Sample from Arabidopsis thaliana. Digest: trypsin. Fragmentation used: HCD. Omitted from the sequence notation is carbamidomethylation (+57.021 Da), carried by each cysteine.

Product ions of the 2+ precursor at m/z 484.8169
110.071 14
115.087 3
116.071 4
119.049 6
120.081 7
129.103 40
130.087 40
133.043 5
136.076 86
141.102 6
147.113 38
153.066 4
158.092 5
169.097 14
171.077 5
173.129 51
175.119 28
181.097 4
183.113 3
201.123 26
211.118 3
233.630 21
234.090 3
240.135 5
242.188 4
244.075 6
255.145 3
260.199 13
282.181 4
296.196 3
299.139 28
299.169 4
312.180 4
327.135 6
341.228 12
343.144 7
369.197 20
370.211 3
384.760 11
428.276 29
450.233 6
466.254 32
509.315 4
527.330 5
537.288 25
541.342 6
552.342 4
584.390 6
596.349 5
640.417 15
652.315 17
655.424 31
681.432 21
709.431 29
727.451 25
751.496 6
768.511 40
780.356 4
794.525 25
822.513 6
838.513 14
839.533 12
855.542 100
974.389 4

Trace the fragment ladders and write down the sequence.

A precursor at m/z 484.8169 with charge 2+ means a neutral mass of 967.619 Da.

y series, read from the C-terminus, beginning at water plus a proton (19.018):
y1 147.113: +128.095 = K
y2 260.199: +113.086 = L/I
y? 584.390: +324.191 = an open gap
y? 655.424: +71.034 = A
y? 768.511: +113.087 = L/I
y? 855.542: +87.031 = S
From the last y ion to the whole peptide (MH+): 113.08 = L/I

We read the b series from the N-terminus, starting from a proton (1.007):
b2 201.123: +200.116 = a gap that fits L/I + S, or T + V (order open)
b? 541.342: +340.219 = an open gap
b? 709.431: +168.089 = a gap that fits A + P (order open)
b? 822.513: +113.082 = L/I
Going from the last b ion to the whole peptide (MH+ minus water): 128.10 = K

b 541.342 plus y 584.390 differs from the neutral mass plus two protons by 156.10 = R

These steps get as far as LSLAR<168.089>LK, leaving the gaps open. Leu and Ile weigh the same, so both are written L.

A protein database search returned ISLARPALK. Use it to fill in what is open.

PA accounts for the 168.089 gap (calc. 168.090).
Its calculated mass is 967.618 Da, and the precursor gives 967.619.

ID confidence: 99%
Fragment matches: y1-H2O at 129.103, y1-NH3 at 130.087, PA-CO internal at 141.102, y1 at 147.113, PA internal at 169.097, a2 at 173.129, b2-H2O at 183.113, b2 at 201.123, y2-H2O at 242.188, y2 at 260.199, PAL internal at 282.181, b3-H2O at 296.196, LAR internal at 341.228, y7(2+) at 384.760, y8(2+) at 428.276, b5 at 541.342, y5 at 584.390, y6 at 655.424, b7 at 709.431, y7-NH3 at 751.496, y7 at 768.511, a8 at 794.525, b8 at 822.513, y8-NH3 at 838.513, y8 at 855.542